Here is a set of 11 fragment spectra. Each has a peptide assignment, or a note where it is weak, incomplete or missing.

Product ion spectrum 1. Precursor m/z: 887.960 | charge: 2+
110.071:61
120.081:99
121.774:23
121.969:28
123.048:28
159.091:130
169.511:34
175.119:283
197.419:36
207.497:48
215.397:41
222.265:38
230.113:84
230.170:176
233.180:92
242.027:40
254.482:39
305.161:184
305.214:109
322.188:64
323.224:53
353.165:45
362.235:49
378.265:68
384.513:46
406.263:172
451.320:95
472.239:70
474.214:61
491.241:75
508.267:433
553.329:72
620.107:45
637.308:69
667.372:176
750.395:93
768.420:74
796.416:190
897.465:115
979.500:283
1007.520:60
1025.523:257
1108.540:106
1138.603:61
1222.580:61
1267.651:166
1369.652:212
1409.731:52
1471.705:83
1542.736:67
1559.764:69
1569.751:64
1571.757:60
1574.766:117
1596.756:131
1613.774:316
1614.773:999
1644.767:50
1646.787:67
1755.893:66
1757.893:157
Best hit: [TMTpro]-TFNETQIEWFR
Assignment confidence: 99%
Modifications: a TMTpro tag on the N-terminus; Calculated monoisotopic mass: 1773.9011 Da; Bonds covered: 10 of 10; Observed mass: 1773.905 Da; Residues the ladder does not order: none
What each peak is:
* 120.081 = F immonium
* 159.091 = W immonium
* 175.119 = y(1)+
* 230.113 = internal TQ
* 305.161 = y(2)-NH3+
* 305.214 = intact tag
* 322.188 = y(2)+
* 378.265 = a(1)+
* 406.263 = b(1)+
* 472.239 = internal ETQI
* 491.241 = y(3)-NH3+
* 508.267 = y(3)+
* 553.329 = b(2)+
* 637.308 = y(4)+
* 667.372 = b(3)+
* 750.395 = y(5)+
* 768.420 = a(4)+
* 796.416 = b(4)+
* 897.465 = b(5)+
* 979.500 = y(7)+
* 1007.520 = b(6)-H2O+
* 1025.523 = b(6)+
* 1108.540 = y(8)+
* 1138.603 = b(7)+
* 1222.580 = y(9)+
* 1267.651 = b(8)+
* 1369.652 = y(10)+

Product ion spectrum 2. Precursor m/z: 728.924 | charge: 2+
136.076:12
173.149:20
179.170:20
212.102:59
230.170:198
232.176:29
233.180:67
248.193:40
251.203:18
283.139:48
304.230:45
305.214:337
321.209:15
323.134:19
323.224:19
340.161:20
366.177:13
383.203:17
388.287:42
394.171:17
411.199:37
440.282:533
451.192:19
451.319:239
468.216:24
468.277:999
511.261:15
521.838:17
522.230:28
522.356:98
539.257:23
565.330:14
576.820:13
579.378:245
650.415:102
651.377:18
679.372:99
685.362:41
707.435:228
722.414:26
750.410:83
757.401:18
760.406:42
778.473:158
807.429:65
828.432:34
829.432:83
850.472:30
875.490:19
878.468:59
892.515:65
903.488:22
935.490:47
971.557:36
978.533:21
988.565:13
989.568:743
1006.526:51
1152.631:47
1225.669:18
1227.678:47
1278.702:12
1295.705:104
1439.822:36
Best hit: [TMTpro]-YPNAGAGAK[TMTpro]
Assignment confidence: 99%
Modifications: a TMTpro tag on the N-terminus and a TMTpro tag on K9; Calculated monoisotopic mass: 1455.8331 Da; Bonds covered: 8 of 8; Observed mass: 1455.833 Da; Residues the ladder does not order: none
What each peak is:
* 136.076 = Y immonium
* 212.102 = internal PN
* 283.139 = internal PNA
* 305.214 = intact tag
* 340.161 = internal PNAG
* 411.199 = internal PNAGA
* 440.282 = a(1)+
* 451.319 = y(1)+
* 468.216 = internal PNAGAG
* 468.277 = b(1)+
* 522.356 = y(2)+
* 565.330 = b(2)+
* 579.378 = y(3)+
* 650.415 = y(4)+
* 651.377 = a(3)+
* 679.372 = b(3)+
* 707.435 = y(5)+
* 722.414 = a(4)+
* 750.410 = b(4)+
* 778.473 = y(6)+
* 807.429 = b(5)+
* 850.472 = a(6)+
* 875.490 = y(7)-NH3+
* 878.468 = b(6)+
* 892.515 = y(7)+
* 935.490 = b(7)+
* 978.533 = a(8)+
* 989.568 = y(8)+
* 1006.526 = b(8)+

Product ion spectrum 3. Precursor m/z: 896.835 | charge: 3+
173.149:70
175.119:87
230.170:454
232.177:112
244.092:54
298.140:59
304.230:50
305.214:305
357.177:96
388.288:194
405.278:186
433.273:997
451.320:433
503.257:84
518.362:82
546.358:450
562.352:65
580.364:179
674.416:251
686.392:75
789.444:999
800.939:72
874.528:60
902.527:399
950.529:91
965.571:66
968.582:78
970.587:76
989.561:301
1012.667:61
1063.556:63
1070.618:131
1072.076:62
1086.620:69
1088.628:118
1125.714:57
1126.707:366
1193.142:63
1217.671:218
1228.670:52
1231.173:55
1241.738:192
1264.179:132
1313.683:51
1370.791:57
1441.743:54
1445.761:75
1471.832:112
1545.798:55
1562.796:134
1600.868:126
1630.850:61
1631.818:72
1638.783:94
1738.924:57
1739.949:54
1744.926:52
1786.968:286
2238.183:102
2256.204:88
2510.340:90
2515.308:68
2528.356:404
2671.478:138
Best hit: [TMTpro]-QIQDISVETEDNK[TMTpro]EK[TMTpro]
Assignment confidence: 99%
Modifications: a TMTpro tag on the N-terminus, a TMTpro tag on K13 and a TMTpro tag on K15; Calculated monoisotopic mass: 2687.4799 Da; Bonds covered: 14 of 14; Observed mass: 2687.483 Da; Residues the ladder does not order: none
What each peak is:
* 244.092 = internal QD
* 305.214 = intact tag
* 357.177 = internal IQD
* 405.278 = a(1)+
* 433.273 = b(1)+
* 451.320 = y(1)+
* 518.362 = a(2)+
* 546.358 = b(2)+
* 562.352 = y(2)-H2O+
* 580.364 = y(2)+
* 674.416 = b(3)+
* 789.444 = b(4)+
* 800.939 = y(8)++
* 874.528 = a(5)+
* 902.527 = b(5)+
* 950.529 = y(11)++
* 989.561 = b(6)+
* 1012.667 = y(3)+
* 1063.556 = y(13)-NH3++
* 1070.618 = b(7)-H2O+
* 1072.076 = y(13)++
* 1088.628 = b(7)+
* 1126.707 = y(4)+
* 1217.671 = b(8)+
* 1241.738 = y(5)+
* 1370.791 = y(6)+
* 1471.832 = y(7)+
* 1562.796 = b(11)+
* 1600.868 = y(8)+
* 1786.968 = y(10)+
* 2238.183 = b(14)+

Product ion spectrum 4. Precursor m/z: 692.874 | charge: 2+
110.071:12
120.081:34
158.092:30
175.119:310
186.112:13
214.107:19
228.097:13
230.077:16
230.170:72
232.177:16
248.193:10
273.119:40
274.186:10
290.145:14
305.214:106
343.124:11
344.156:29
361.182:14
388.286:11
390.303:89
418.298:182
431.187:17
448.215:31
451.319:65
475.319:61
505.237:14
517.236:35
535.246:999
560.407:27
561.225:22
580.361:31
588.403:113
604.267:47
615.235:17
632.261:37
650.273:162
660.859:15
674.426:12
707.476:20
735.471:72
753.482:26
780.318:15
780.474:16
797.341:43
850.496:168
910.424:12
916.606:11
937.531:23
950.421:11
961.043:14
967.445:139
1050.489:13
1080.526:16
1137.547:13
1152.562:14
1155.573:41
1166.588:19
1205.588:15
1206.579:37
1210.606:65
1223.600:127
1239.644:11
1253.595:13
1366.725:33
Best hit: [TMTpro]-IGLFN[Deamidated]SSADR
Assignment confidence: 99%
Modifications: a TMTpro tag on the N-terminus and deamidation on N5; Calculated monoisotopic mass: 1383.7319 Da; Bonds covered: 9 of 9; Observed mass: 1383.733 Da; Residues the ladder does not order: none
What each peak is:
* 120.081 = F immonium
* 158.092 = y(1)-NH3+
* 175.119 = y(1)+
* 273.119 = y(2)-NH3+
* 290.145 = y(2)+
* 305.214 = intact tag
* 344.156 = y(3)-NH3+
* 361.182 = y(3)+
* 390.303 = a(1)+
* 418.298 = b(1)+
* 431.187 = y(4)-NH3+
* 448.215 = y(4)+
* 475.319 = b(2)+
* 517.236 = y(5)-H2O+
* 535.246 = y(5)+
* 560.407 = a(3)+
* 588.403 = b(3)+
* 632.261 = y(6)-H2O+
* 650.273 = y(6)+
* 707.476 = a(4)+
* 735.471 = b(4)+
* 780.318 = y(7)-NH3+
* 797.341 = y(7)+
* 850.496 = b(5)+
* 910.424 = y(8)+
* 937.531 = b(6)+
* 950.421 = y(9)-NH3+
* 967.445 = y(9)+

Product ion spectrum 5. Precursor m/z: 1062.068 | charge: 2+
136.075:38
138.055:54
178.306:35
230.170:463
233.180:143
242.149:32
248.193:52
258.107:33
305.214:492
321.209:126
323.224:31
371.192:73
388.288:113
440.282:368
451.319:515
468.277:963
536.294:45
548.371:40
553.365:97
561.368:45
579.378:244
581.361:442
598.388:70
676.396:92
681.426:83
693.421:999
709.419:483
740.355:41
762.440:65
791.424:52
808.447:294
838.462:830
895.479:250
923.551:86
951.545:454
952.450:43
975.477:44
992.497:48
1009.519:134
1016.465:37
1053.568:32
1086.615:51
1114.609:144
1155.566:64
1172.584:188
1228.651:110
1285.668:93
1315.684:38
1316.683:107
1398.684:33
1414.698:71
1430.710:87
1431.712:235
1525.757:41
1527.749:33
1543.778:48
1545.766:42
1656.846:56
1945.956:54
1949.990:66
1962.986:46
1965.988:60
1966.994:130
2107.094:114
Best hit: [TMTpro]-YLQEIYNSN[Deamidated]NQK[TMTpro]
Assignment confidence: 99%
Modifications: a TMTpro tag on the N-terminus, deamidation on N9 and a TMTpro tag on K12; Calculated monoisotopic mass: 2122.1192 Da; Bonds covered: 11 of 11; Observed mass: 2122.121 Da; Residues the ladder does not order: none
What each peak is:
* 136.075 = Y immonium
* 242.149 = internal LQ
* 258.107 = internal QE
* 305.214 = intact tag
* 371.192 = internal LQE
* 440.282 = a(1)+
* 451.319 = y(1)+
* 468.277 = b(1)+
* 553.365 = a(2)+
* 561.368 = y(2)-H2O+
* 579.378 = y(2)+
* 581.361 = b(2)+
* 676.396 = y(3)-NH3+
* 681.426 = a(3)+
* 693.421 = y(3)+
* 709.419 = b(3)+
* 791.424 = y(4)-NH3+
* 808.447 = y(4)+
* 838.462 = b(4)+
* 895.479 = y(5)+
* 923.551 = a(5)+
* 951.545 = b(5)+
* 992.497 = y(6)-NH3+
* 1009.519 = y(6)+
* 1086.615 = a(6)+
* 1114.609 = b(6)+
* 1155.566 = y(7)-NH3+
* 1172.584 = y(7)+
* 1228.651 = b(7)+
* 1285.668 = y(8)+
* 1315.684 = b(8)+
* 1430.710 = b(9)+

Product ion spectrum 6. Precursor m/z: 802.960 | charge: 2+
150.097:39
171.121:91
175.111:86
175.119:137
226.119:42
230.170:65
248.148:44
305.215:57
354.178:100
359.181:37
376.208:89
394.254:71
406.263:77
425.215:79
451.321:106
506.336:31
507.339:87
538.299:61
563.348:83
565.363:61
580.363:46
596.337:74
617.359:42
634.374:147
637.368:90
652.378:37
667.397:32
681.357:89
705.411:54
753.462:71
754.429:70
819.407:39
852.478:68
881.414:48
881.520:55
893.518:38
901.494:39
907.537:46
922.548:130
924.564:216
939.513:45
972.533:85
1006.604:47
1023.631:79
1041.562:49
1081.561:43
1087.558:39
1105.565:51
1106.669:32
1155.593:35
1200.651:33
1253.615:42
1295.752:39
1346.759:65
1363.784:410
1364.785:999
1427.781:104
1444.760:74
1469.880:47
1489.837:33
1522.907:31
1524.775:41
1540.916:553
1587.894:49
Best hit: [TMTpro]-NM[Dioxidation]VPQQALVIR
Assignment confidence: 40%
Lower-ranked matches: something else (60%)
Observed mass: 1603.905 Da
What each peak is:
* 175.119 = y(1)+
* 305.215 = intact tag
* 681.357 = b(3)+
* 907.537 = y(8)-NH3+
* 924.564 = y(8)+
* 1006.604 = y(9)-NH3+
* 1023.631 = y(9)+
* 1087.558 = b(7)-H2O+
* 1105.565 = b(7)+

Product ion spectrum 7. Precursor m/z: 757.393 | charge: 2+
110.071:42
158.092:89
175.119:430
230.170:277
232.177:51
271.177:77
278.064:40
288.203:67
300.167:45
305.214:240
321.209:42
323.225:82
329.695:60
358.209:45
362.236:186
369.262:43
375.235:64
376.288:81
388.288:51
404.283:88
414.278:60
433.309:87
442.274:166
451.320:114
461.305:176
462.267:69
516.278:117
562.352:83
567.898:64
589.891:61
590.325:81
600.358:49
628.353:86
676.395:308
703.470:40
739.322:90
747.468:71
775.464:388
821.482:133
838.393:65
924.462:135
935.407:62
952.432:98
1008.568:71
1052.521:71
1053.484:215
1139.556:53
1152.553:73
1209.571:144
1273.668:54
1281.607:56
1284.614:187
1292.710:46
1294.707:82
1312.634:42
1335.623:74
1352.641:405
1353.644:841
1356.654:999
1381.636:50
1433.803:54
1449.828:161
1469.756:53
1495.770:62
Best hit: [+304.2071]-GVTNVC[+45.9877]QSSLR
Assignment confidence: 90%
Observed mass: 1512.771 Da
What each peak is:
* 158.092 = y(1)-NH3+
* 175.119 = y(1)+
* 271.177 = y(2)-NH3+
* 288.203 = y(2)+
* 305.214 = intact tag
* 358.209 = y(3)-NH3+
* 362.236 = b(1)+
* 375.235 = y(3)+
* 433.309 = a(2)+
* 461.305 = b(2)+
* 462.267 = y(4)+
* 562.352 = b(3)+
* 590.325 = y(5)+
* 676.395 = b(4)+
* 739.322 = y(6)+
* 747.468 = a(5)+
* 775.464 = b(5)+
* 838.393 = y(7)+
* 924.462 = b(6)+
* 935.407 = y(8)-NH3+
* 952.432 = y(8)+
* 1052.521 = b(7)+
* 1053.484 = y(9)+
* 1139.556 = b(8)+
* 1152.553 = y(10)+

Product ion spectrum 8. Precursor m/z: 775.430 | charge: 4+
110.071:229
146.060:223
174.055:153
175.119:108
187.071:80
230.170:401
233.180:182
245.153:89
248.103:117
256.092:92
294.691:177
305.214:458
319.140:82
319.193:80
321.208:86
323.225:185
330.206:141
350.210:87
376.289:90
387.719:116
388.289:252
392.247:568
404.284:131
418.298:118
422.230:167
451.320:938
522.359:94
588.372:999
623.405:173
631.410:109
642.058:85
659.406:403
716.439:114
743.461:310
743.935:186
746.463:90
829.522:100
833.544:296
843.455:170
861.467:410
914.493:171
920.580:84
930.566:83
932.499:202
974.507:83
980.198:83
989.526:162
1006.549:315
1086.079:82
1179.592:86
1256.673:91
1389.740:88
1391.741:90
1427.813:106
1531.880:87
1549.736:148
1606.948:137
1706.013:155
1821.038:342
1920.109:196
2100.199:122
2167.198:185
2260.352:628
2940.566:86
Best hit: [TMTpro]-SPVADSAGW[Trp->Kynurenin]VDVDK[TMTpro]ETLQHK[TMTpro]
Assignment confidence: 90%
Modifications: a TMTpro tag on the N-terminus, oxidation to kynurenine on W9, a TMTpro tag on K14 and a TMTpro tag on K20; Calculated monoisotopic mass: 3097.6866 Da; Bonds covered: 16 of 19; Observed mass: 3097.691 Da; Residues the ladder does not order: P2-V3, D5-S6, K14-E15
What each peak is:
* 110.071 = H immonium
* 187.071 = internal AD
* 248.103 = internal GW[Trp->Kynurenin]
* 294.691 = y(2)++
* 305.214 = intact tag
* 319.140 = internal AGW[Trp->Kynurenin]
* 350.210 = y(3)-NH3++
* 392.247 = b(1)+
* 451.320 = y(1)+
* 588.372 = b(3)+
* 631.410 = a(4)+
* 659.406 = b(4)+
* 716.439 = y(3)+
* 746.463 = y(7)++
* 829.522 = y(4)+
* 843.455 = b(6)-H2O+
* 861.467 = b(6)+
* 914.493 = b(7)-H2O+
* 930.566 = y(5)+
* 932.499 = b(7)+
* 989.526 = b(8)+
* 1179.592 = b(9)+
* 1606.948 = y(8)+
* 1706.013 = y(9)+
* 1821.038 = y(10)+
* 1920.109 = y(11)+
* 2167.198 = y(13)+

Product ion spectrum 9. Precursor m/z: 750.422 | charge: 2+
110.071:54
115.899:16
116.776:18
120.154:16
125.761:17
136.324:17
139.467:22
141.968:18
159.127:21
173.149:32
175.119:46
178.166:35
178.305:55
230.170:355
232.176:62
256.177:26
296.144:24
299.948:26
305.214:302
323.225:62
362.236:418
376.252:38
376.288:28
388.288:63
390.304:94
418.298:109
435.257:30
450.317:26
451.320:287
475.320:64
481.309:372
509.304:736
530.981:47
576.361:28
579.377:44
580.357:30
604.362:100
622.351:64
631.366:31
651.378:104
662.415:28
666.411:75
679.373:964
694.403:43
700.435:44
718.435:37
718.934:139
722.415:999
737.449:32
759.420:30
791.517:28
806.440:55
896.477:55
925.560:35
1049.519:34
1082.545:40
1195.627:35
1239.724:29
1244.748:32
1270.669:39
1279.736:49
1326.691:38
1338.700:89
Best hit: [TMTpro]-LGEW[Oxidation]NEK[TMTpro]
Assignment confidence: 40%
Lower-ranked matches: something else (60%)
Observed mass: 1498.829 Da
What each peak is:
* 305.214 = intact tag
* 390.304 = a(1)+
* 418.298 = b(1)+
* 451.320 = y(1)+
* 475.320 = b(2)+
* 576.361 = a(3)+
* 580.357 = y(2)+
* 604.362 = b(3)+
* 694.403 = y(3)+
* 806.440 = b(4)+
* 896.477 = y(4)+
* 1049.519 = b(6)+
* 1082.545 = y(6)+

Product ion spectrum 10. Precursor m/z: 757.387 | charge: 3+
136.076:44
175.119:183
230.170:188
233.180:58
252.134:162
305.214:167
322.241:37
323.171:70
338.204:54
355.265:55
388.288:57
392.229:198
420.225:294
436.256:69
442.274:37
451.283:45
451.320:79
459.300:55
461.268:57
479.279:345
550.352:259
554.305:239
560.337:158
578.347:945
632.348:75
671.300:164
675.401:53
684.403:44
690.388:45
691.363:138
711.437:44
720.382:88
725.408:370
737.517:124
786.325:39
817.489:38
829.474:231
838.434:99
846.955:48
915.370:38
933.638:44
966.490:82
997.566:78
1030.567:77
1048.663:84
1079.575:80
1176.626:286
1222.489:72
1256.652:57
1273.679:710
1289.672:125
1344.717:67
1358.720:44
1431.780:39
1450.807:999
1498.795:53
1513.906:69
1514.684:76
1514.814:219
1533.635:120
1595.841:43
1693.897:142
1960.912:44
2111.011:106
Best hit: unassigned
Observed mass: 2269.139 Da

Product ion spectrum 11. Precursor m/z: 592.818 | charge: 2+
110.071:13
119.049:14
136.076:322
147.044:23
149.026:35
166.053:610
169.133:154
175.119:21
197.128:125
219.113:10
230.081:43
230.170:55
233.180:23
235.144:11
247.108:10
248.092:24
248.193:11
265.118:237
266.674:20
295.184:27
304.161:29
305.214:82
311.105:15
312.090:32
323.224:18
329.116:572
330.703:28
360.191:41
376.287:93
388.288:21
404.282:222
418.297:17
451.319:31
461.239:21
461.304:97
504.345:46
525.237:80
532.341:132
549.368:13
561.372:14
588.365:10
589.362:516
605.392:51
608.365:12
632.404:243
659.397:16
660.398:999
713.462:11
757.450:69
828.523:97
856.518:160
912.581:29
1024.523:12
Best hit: [TMTpro]-VGAGAPVYM[Oxidation]
Assignment confidence: 99%
Modifications: a TMTpro tag on the N-terminus and oxidation on M9; Calculated monoisotopic mass: 1183.6232 Da; Bonds covered: 8 of 8; Observed mass: 1183.621 Da; Residues the ladder does not order: none
What each peak is:
* 136.076 = Y immonium
* 166.053 = y(1)+
* 169.133 = internal PV-CO
* 197.128 = internal PV
* 265.118 = y(2)-CH4SO+
* 305.214 = intact tag
* 311.105 = y(2)-H2O+
* 329.116 = y(2)+
* 360.191 = internal PVY
* 376.287 = a(1)+
* 404.282 = b(1)+
* 461.239 = y(4)-CH4SO+
* 461.304 = b(2)+
* 504.345 = a(3)+
* 525.237 = y(4)+
* 532.341 = b(3)+
* 589.362 = b(4)+
* 632.404 = a(5)+
* 660.398 = b(5)+
* 757.450 = b(6)+
* 828.523 = a(7)+
* 856.518 = b(7)+

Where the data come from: Species sampled: Mus musculus. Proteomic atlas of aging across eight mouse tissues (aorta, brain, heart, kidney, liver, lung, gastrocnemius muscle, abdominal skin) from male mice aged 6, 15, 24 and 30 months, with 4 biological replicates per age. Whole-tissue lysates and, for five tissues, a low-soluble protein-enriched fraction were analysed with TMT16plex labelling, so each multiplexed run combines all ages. The enzyme used for digestion was trypsin. The instrument in this experiment was Orbitrap Fusion Lumos.